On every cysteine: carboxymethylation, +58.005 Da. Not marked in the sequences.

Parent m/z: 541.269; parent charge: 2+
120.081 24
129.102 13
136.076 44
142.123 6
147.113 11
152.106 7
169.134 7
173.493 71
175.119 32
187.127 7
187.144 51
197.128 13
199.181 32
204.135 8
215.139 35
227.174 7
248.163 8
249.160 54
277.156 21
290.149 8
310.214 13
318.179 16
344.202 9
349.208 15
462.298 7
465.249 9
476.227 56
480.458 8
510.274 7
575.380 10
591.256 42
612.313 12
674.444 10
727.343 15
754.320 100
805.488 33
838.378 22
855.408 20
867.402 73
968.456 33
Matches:
1. LTIYDWDR	almost certain
Molecular formula: C50H72N12O15; Organism: Homo sapiens; Precursor neutral mass: 1080.523 Da; Order not shown by the fragments: none
Peaks accounted for: 136.076 Y immonium, 175.119 y1, 187.144 a2, 197.128 b2-H2O, 215.139 b2, 249.160 internal IY-CO, 277.156 internal IY, 290.149 y2, 310.214 b3-H2O, 476.227 y3, 591.256 y4, 754.320 y5, 867.402 y6, 968.456 y7
Likely interfering peptide: LLQDFFNGK [z=2] - 147.113 y1, 204.135 y2, 318.179 y3, 465.249 y4, 612.313 y5, 727.343 y6, 855.408 y7

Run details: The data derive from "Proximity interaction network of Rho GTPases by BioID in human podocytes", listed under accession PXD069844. The sample derives from Homo sapiens. Sample conditions: material: immortalized podocytes, streptavidin pulldown. Proteolysis was carried out with trypsin. The instrument was Orbitrap Fusion.